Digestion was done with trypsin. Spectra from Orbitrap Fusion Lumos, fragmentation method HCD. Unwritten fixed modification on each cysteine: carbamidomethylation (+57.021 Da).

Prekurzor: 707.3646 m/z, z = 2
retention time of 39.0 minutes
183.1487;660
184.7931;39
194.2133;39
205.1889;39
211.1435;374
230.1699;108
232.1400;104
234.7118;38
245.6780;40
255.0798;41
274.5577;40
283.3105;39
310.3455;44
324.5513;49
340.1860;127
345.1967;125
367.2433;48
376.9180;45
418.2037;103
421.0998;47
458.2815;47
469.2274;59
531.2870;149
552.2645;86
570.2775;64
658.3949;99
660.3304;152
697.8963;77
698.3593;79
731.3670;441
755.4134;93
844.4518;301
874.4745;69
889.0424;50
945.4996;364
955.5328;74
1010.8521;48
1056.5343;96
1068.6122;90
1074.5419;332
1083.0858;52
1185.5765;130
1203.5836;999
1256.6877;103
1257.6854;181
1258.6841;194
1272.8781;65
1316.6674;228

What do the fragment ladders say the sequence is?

The neutral mass is 1412.715 Da for the 2+ precursor at m/z 707.3646.

y-ion ladder, read starting at the C-terminus, from H2O plus a proton (19.018):
y2 232.1400: +213.1222 = a gap (could be G + R, or N + V, in either order)
y(n) 418.2037: +186.0637 = a gap (could be W, or A + D, or E + G, in either order)
y(n) 531.2870: +113.0833 = L/I
y(n) 660.3304: +129.0434 = E
y(n) 731.3670: +71.0366 = A
y(n) 844.4518: +113.0848 = L/I
y(n) 945.4996: +101.0478 = T
y(n) 1074.5419: +129.0423 = E
y(n) 1203.5836: +129.0417 = E
y(n) 1316.6674: +113.0838 = L/I
MH+ exceeds the last y ion by 97.05, corresponding to P

Reading from the N-terminal end, the b series starts at a proton (1.007):
b2 211.1435: +210.1362 = a gap (could be L/I + P, in either order)
b3 340.1860: +129.0425 = E
b4 469.2274: +129.0414 = E
b5 570.2775: +101.0501 = T

Partial sequence: PLEETLAEL[186.0637][213.1222]. Read L as L or I.

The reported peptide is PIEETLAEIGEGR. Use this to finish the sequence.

The gap of 186.0637 is GE, calculated 186.064.
The gap of 213.1222 is GR, calculated 213.123.
Its calculated mass is 1412.715 Da, and the precursor gives 1412.715.

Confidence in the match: confident, 99%
Ions assigned: 232.1400 -> y2, 418.2037 -> y4, 531.2870 -> y5, 660.3304 -> y6, 731.3670 -> y7, 844.4518 -> y8, 945.4996 -> y9, 1074.5419 -> y10, 1203.5836 -> y11, 1316.6674 -> y12, 211.1435 -> b2, 340.1860 -> b3, 469.2274 -> b4, 570.2775 -> b5, 1056.5343 -> y10-H2O, 1185.5765 -> y11-H2O, 552.2645 -> b5-H2O, 183.1487 -> a2, 698.3593 -> precursor-H2O 2+